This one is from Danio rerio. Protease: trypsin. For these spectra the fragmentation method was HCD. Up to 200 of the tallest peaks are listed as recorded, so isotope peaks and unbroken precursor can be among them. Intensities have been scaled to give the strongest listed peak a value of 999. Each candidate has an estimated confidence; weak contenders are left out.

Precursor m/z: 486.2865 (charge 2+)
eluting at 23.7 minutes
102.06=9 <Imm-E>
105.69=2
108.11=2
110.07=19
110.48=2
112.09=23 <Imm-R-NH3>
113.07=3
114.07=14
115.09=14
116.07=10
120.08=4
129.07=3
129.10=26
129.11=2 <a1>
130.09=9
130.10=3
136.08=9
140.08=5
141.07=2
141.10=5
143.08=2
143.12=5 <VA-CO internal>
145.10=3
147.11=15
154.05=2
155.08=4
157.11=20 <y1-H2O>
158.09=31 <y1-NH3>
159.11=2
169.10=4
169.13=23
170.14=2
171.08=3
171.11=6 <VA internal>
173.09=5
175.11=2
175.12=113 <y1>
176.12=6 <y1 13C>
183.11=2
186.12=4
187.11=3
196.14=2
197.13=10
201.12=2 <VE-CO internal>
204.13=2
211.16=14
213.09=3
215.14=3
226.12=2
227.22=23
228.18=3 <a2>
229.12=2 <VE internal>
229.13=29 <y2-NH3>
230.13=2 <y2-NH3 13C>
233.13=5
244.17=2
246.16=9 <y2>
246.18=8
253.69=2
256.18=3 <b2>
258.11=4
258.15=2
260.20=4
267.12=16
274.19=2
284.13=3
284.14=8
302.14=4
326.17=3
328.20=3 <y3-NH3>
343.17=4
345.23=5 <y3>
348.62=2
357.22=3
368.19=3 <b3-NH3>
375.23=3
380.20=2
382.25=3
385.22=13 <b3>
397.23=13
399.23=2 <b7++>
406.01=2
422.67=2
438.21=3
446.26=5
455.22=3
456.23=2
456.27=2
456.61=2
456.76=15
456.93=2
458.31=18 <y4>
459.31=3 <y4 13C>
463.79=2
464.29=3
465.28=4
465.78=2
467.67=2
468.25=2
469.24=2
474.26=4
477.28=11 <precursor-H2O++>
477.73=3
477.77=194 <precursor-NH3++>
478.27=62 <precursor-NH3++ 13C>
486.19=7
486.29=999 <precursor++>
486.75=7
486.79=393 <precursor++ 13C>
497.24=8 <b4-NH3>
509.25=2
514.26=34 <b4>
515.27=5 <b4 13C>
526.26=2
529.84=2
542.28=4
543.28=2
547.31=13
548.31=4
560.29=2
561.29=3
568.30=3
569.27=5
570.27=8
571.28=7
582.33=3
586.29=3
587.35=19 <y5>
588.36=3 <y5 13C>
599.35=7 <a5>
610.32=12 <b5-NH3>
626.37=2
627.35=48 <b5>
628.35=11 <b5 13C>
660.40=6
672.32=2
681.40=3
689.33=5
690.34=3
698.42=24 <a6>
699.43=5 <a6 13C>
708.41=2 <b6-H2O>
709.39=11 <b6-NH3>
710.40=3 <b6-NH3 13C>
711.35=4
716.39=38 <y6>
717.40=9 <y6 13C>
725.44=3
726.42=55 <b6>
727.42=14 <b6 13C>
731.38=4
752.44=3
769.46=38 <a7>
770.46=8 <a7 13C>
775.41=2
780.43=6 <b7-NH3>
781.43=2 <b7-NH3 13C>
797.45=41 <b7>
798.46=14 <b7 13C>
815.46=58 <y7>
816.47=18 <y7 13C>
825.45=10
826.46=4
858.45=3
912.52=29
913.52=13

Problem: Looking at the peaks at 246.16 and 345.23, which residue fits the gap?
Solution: The match is valine (V): gap 99.07, residue mass 99.07.

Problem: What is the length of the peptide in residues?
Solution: A total of 8 residues.

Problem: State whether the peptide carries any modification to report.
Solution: No.

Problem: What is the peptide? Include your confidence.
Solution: RVEELVAR [high]

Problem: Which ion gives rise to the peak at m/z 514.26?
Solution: Assignment for m/z 514.26: b4, i.e. the first 4 residues (RVEE), charge 1+.

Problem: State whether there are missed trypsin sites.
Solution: 1, on the C-terminal side of R1.